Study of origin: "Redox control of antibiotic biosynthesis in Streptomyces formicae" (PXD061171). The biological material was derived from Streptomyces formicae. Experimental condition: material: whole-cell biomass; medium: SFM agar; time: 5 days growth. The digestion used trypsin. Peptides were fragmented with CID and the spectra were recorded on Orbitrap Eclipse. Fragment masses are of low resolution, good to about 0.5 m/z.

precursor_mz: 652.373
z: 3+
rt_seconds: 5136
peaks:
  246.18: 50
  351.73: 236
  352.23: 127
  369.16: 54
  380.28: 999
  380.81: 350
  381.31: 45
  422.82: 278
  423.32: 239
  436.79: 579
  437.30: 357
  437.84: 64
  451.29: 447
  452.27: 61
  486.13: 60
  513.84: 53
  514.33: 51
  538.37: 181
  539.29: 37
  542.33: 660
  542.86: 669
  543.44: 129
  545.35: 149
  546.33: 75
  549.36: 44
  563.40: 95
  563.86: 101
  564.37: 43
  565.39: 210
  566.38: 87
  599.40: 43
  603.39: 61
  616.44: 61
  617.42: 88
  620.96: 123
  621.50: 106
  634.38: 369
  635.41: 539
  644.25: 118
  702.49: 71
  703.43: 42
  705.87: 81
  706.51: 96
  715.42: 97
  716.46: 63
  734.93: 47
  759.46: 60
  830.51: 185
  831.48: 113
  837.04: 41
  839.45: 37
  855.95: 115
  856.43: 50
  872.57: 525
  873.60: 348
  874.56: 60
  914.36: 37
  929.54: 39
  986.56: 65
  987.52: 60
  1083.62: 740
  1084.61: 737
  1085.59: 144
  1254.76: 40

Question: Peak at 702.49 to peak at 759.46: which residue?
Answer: The gap comes to 56.97. The residue that fits is glycine (G), residue mass 57.02.

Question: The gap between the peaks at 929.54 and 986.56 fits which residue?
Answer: The observed gap, 57.02, agrees with the residue mass of glycine (G), 57.02.

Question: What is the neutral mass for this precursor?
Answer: The neutral mass is 1954.097 Da, from (m/z − 1.00728) × 3.

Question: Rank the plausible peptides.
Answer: (tmtpro)-FLHGLPGVDAVGLEAR - 0.99

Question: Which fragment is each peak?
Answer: 246.18 (y2); 351.73 (b3 2+); 380.28 (b4 2+); 436.79 (b5 2+); 513.84 (b7 2+); 542.33 (y11 2+); 545.35 (y5); 563.40 (b8 2+); 565.39 (b2); 566.38 (b2 isotope); 620.96 (b9 2+); 702.49 (b3); 703.43 (b3 isotope); 705.87 (b11 2+); 715.42 (y7); 759.46 (b4); 830.51 (y8); 831.48 (y8 isotope); 855.95 (b14 2+); 872.57 (b5); 873.60 (b5 isotope); 929.54 (y9); 986.56 (y10); 1083.62 (y11)

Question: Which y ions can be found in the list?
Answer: y2, y5, y7, y8, y9, y10 and y11.